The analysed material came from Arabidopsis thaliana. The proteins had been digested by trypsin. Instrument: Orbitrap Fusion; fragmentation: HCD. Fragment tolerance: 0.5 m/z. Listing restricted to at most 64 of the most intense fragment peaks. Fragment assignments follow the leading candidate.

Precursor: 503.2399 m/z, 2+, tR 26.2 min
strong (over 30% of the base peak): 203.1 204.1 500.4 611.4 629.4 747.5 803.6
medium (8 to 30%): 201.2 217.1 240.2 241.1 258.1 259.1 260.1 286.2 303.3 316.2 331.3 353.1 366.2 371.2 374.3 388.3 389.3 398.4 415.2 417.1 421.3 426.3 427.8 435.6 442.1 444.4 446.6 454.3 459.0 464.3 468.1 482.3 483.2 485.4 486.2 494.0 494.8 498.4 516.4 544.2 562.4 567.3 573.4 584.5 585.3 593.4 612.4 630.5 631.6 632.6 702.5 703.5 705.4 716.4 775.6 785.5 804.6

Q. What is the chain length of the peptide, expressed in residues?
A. It contains 9 residues.

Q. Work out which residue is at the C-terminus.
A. Serine (S).

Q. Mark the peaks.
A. {"203.1": "y2 +PS", "316.2": "y3 +L", "444.4": "y4 +K", "573.4": "y5 +E", "702.5": "y6 +E", "562.4": "b5", "803.6": "b7 +KL", "426.3": "y4-H2O", "286.2": "b3-H2O", "415.2": "b4-H2O", "804.6": "b7 M+1"}

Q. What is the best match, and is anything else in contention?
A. SSEEEKLPS (confidence 0.99)